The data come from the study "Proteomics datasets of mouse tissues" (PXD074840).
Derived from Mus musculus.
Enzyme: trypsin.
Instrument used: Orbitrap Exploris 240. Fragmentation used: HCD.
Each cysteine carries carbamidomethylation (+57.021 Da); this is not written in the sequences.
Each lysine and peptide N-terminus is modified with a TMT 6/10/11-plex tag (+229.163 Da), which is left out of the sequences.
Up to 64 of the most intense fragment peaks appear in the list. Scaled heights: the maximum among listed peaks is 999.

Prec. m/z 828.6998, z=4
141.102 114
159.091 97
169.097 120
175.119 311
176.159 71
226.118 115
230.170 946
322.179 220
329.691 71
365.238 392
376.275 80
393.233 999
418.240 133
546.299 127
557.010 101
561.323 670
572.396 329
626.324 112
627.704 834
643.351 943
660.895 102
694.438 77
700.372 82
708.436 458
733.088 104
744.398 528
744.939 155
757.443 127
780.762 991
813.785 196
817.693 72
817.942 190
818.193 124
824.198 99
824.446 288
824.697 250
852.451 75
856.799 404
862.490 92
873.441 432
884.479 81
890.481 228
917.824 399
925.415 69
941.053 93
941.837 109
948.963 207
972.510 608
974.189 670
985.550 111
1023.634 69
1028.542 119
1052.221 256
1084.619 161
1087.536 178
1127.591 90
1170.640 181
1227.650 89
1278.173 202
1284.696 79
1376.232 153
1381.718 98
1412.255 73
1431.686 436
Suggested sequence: YPAPVTSLKPRPDGTWDVETPQGSVR 0.99
Modifications: only the fixed ones | Monoisotopic mass: 3310.7716 Da | Precursor mass error: -0.4 ppm | Backbone bonds with an ion: 16 of 25 | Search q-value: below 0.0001 | Taxon: Mus musculus | Neutral mass: 3310.770 Da
Ions assigned:
393.233 → b1
780.762 → b17+++
230.170 → whole tag
643.351 → y6
627.704 → b13+++
561.323 → b3
972.510 → y9
744.398 → y7
708.436 → b9++
1431.686 → y13
873.441 → y8
856.799 → b19+++
917.824 → y23+++
365.238 → a1
175.119 → y1
824.446 → prec-NH3++++
824.697 → prec-NH3++++ isotope
890.481 → b20+++
322.179 → y6++
948.963 → y17++
1278.173 → y21++
813.785 → b18+++
1170.640 → b17++
1087.536 → y10
1376.232 → y23++
418.240 → y4
546.299 → y5
757.443 → b5
169.097 → PA internal
226.118 → PQ internal
141.102 → PA-CO internal
626.324 → y6-NH3
557.010 → b11+++
824.198 → prec-H2O++++
159.091 → Imm-W
941.053 → b13++
1127.591 → y18++
1227.650 → y20++
1284.696 → b19++
852.451 → y21+++